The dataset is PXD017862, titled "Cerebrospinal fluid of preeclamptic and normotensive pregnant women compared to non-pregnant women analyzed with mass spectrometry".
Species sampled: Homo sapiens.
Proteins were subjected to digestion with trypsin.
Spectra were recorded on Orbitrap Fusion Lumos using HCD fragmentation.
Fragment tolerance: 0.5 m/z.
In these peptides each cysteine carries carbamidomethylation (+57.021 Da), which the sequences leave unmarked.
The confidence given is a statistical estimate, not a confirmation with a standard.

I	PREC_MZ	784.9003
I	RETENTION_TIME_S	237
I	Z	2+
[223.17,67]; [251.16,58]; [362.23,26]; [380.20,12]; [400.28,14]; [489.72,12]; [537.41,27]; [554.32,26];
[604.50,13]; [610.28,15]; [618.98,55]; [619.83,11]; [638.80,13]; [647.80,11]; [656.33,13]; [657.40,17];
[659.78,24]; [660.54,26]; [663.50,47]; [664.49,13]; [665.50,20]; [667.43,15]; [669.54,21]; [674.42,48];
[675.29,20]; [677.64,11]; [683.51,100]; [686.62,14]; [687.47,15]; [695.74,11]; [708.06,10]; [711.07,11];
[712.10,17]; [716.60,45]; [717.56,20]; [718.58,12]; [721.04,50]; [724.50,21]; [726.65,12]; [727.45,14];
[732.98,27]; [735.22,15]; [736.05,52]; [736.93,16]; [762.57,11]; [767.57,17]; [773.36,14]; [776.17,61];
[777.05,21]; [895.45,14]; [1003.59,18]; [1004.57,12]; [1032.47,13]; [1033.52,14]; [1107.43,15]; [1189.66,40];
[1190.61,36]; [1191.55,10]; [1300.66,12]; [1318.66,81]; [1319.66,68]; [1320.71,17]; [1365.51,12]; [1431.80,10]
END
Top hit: HIEGETEVHHRPK
Match probability: 0.99
PTMs: none
Molecular formula: C67H105N23O21
Mass error: +0.3 ppm
Bonds covered: 11 of 12
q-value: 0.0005
Protein: Cadherin-18 (CDH18, Q13634)
Location: 40-52
Fragment ions:
- y3+, 400.28
- y4+, 537.41
- y5+, 674.42
- y6+, 773.36
- y8+, 1003.59
- y10+, 1189.66
- y11+, 1318.66
- y11++, 659.78
- y12+, 1431.80
- y12++, 716.60
- b2+, 251.16
- b3+, 380.20
- b6+, 667.43
- b8+, 895.45
- b9+, 1032.47
- b11++, 663.50
- b12++, 712.10
- y5-H2O+, 656.33
- y5-NH3+, 657.40
- y11-H2O+, 1300.66
- b3-H2O+, 362.23
- a2+, 223.17
- prec-H2O++, 776.17
- y5+ isotope, 675.29
- y8+ isotope, 1004.57
- y10+ isotope, 1190.61
- y11+ isotope, 1319.66